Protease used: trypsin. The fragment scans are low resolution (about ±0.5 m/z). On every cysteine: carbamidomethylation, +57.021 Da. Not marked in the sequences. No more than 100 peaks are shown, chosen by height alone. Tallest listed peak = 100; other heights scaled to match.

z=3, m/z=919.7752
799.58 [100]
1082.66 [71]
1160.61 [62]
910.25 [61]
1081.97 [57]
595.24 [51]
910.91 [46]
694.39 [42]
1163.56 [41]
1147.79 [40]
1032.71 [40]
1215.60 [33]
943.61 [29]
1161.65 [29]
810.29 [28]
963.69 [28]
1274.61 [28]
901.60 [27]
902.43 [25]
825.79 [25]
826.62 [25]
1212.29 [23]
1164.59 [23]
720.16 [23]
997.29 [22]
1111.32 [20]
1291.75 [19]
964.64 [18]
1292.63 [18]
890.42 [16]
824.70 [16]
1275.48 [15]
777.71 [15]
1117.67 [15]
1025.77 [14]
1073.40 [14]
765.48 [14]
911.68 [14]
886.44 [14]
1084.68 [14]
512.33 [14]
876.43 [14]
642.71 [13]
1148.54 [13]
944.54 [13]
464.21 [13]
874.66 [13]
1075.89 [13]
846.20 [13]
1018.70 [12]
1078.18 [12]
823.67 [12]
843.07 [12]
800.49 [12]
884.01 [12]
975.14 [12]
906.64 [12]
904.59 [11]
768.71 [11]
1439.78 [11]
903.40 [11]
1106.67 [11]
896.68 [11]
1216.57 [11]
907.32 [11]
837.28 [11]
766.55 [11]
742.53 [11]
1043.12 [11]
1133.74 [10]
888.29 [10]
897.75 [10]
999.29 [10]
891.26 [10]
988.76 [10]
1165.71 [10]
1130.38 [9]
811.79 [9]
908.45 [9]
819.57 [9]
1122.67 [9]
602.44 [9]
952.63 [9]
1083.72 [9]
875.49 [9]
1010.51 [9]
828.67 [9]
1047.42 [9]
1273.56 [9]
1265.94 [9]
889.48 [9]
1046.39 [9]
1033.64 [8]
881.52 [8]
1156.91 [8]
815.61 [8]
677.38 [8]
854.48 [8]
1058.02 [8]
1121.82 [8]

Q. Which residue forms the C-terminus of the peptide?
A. Arginine, symbol R.

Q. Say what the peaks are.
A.
799.58: y13^2+
1160.61: b11
1081.97: b20^2+
595.24: y4
694.39: y5
1147.79: b21^2+
1032.71: b19^2+
1161.65: b11 13C
1274.61: y10
1212.29: b22^2+
997.29: b18^2+ or y17-18^2+
1111.32: y9
1275.48: y10 13C
765.48: y6
464.21: y3
1265.94: y22^2+
881.52: b16^2+

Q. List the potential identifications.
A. NIPHALTNEGIPIIYDCAAVMECR
Assignment confidence: 99%